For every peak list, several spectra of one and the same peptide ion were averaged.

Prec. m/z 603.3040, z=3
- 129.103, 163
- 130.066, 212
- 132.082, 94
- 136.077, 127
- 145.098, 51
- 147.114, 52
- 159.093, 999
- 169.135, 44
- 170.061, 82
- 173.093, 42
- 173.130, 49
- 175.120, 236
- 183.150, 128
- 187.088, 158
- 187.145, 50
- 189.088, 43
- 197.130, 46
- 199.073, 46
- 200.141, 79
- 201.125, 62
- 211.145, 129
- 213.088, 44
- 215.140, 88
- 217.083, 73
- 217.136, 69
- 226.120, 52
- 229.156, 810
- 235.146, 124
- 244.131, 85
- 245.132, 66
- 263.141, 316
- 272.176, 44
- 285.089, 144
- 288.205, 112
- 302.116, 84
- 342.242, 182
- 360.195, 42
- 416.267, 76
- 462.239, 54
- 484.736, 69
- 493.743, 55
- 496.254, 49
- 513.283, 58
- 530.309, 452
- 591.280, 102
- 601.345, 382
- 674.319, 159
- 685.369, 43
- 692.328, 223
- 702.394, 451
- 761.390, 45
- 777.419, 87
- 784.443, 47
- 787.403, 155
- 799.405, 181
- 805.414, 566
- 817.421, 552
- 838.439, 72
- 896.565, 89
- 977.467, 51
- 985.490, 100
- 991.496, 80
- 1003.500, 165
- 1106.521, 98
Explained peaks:
  175.120 y1 +R
  288.205 y2 +L
  416.267 y3 +Q
  530.309 y4 +N
  601.345 y5 +A
  702.394 y6 +T
  817.421 y7 +D
  1003.500 y8 +W
  462.239 b4
  591.280 b5 +E
  692.328 b6 +T
  805.414 b7 +L
  991.496 b8 +W
  496.254 b8++
  1106.521 b9 +D
  513.283 y4-NH3
  685.369 y6-NH3
  799.405 y7-H2O
  985.490 y8-H2O
  493.743 y8-NH3++
  674.319 b6-H2O
  787.403 b7-H2O
  777.419 a7
  145.098 int TA-CO
  173.093 int TA
  187.145 int TL-CO
  189.088 int DT-CO
  197.130 int TL-H2O
  199.073 int DT-H2O
  215.140 int TL
  217.083 int DT
  302.116 int WD
  159.093 Imm-W
Peptide matches:
* KGFEETLWDTANQLR [confident]
PTMs: none | Elemental formula: C80H122N22O26 | Calculated monoisotopic mass: 1806.8901 Da | Matched intensity: 61% | Stretches of unproven order: K1-E4

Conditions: organism=Escherichia coli. Ions fragmented via HCD.